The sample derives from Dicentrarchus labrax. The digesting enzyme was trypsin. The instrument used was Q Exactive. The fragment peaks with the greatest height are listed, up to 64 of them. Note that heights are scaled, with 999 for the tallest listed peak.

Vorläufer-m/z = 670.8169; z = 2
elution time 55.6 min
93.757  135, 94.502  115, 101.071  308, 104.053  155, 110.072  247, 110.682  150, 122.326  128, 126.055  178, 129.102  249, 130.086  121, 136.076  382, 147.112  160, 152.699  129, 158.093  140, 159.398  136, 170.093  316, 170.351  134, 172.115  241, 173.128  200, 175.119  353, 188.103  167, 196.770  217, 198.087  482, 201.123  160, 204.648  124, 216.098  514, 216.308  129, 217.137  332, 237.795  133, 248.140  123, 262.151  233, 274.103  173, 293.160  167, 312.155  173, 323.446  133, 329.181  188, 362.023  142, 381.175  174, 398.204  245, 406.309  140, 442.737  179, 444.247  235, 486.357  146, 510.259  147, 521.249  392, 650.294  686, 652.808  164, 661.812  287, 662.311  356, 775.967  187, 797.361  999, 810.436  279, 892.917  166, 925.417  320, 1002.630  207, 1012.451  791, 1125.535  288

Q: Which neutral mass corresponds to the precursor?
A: Result 1339.619 Da; calc: (m/z − 1.00728) × 2.

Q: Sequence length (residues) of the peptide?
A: The peptide is 11 residues long.

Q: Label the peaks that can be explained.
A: y1 = 175.119, y2 = 262.151, y4 = 521.249, y5 = 650.294, y6 = 797.361, y7 = 925.417, y8 = 1012.451, y9 = 1125.535, b2 = 216.098, b3 = 329.181, y1-NH3 = 158.093, b2-H2O = 198.087, b3-NH3 = 312.155, b4-H2O = 398.204, a1 = 101.071, a2 = 188.103, prec-H2O^2 = 661.812, int(SL-CO) = 173.128, int(SL) = 201.123, immonium M = 104.053, prec-H2O^2 13C = 662.311

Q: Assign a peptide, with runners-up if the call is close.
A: QSLSQFEMQSR
Match probability: 99%

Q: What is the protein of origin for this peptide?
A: Cleavage and polyadenylation specificity factor subunit 6 (cpsf6, A0A8P4K2C3), residues 207 to 217.

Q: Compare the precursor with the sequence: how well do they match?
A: Referenced to the computed m/z of 670.8168, the error is +0.1 ppm.

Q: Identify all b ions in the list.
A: b2 and b3.